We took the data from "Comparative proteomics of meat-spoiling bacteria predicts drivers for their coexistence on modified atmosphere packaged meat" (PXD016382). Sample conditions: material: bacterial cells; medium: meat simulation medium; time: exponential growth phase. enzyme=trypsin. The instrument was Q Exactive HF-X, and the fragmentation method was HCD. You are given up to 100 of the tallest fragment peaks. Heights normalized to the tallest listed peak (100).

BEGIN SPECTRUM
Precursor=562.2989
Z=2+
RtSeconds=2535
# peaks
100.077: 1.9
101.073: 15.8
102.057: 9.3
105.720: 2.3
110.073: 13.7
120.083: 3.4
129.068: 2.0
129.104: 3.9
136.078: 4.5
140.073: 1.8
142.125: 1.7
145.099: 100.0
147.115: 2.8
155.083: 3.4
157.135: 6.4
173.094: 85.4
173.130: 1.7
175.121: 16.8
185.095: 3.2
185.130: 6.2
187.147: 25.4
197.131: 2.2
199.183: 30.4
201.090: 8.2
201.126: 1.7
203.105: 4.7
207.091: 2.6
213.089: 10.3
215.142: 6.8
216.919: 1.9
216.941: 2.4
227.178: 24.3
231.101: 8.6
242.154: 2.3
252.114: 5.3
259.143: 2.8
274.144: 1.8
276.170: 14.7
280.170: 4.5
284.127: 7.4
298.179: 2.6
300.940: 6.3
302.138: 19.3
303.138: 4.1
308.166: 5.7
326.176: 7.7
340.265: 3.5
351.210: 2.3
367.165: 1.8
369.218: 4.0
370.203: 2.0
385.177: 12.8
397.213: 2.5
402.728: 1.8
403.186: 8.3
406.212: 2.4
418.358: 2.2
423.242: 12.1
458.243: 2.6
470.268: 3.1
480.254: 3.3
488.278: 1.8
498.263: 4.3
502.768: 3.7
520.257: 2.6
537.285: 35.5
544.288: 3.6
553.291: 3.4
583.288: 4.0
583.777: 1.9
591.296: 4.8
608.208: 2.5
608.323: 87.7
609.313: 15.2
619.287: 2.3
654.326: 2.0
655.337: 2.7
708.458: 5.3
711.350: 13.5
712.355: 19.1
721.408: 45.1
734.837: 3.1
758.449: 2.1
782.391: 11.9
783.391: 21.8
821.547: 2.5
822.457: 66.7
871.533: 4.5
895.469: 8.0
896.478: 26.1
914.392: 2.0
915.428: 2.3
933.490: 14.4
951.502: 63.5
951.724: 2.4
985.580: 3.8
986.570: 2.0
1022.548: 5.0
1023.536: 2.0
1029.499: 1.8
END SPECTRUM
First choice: TAETLANFTR
Confidence: almost certain, 99%
Other contenders: none found
Precursor error: +14.5 ppm
Bond coverage: 9 of 9
Peak annotations: 102.057 is E immonium, 120.083 is F immonium, 145.099 is a2, 155.083 is b2-H2O, 157.135 is internal LA-CO, 173.094 is b2, 175.121 is y1, 185.130 is internal LA, 187.147 is internal TL-CO, 197.131 is internal TL-H2O, 201.090 is internal AE, 203.105 is internal ET-CO, 213.089 is internal ET-H2O, 215.142 is internal TL, 231.101 is internal ET, 259.143 is y2-NH3, 274.144 is a3, 276.170 is y2, 284.127 is b3-H2O, 302.138 is b3, 385.177 is b4-H2O, 402.728 is y7-H2O^2, 403.186 is b4, 406.212 is y3-NH3, 423.242 is y3, 498.263 is b5-H2O, 502.768 is y9-H2O^2, 520.257 is y4-NH3, 537.285 is y4, 553.291 is parent-H2O^2, 591.296 is y5-NH3, 608.323 is y5, 721.408 is y6, 822.457 is y7, 933.490 is y8-H2O, 951.502 is y8, 1022.548 is y9
Looks chimeric with: LIIAGASAYSR (2+, m/z 561.33): 227.178 is b2, 340.265 is b3, 583.288 is y5, 654.326 is y6, 711.350 is y7, 782.391 is y8, 895.469 is y9